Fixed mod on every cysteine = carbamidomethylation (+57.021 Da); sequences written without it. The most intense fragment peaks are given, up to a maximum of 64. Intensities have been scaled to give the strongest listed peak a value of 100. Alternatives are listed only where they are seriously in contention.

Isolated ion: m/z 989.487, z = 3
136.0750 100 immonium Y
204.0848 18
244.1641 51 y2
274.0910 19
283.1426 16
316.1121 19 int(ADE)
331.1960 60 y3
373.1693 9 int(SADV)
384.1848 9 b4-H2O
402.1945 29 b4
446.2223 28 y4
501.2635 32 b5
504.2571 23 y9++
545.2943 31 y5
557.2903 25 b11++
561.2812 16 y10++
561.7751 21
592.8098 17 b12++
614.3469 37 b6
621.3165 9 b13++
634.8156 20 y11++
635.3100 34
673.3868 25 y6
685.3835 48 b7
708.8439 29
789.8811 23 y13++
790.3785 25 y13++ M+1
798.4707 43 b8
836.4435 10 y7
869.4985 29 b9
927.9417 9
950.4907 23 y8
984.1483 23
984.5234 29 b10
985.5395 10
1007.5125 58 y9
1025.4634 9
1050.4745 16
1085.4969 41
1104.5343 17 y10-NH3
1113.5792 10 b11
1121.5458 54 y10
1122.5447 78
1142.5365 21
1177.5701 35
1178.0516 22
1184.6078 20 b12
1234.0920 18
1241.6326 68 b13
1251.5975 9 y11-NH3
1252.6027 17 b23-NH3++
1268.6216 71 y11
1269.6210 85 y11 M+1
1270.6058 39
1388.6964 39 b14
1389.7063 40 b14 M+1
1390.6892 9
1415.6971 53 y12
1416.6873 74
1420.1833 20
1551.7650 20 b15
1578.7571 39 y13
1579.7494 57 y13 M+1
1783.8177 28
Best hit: KSADVLALADEAGFYFFNGNYKVDSPK (prob. 99%)
PTMs: none
Chemical formula: C137H200N32O42
Theoretical neutral mass: 2965.4498 Da
Share of listed intensity explained: 71%
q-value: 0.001
Observed mass: 2965.439 Da

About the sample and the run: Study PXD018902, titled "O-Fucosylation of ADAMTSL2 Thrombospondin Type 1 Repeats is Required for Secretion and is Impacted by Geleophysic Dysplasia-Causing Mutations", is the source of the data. The sample under study is from Mus musculus. Sample conditions: strain: HEK293T (expression host); material: purified recombinant ADAMTSL2-Myc-6xHis protein. Peptides were generated by digestion with trypsin. Acquisition: HCD on Q Exactive.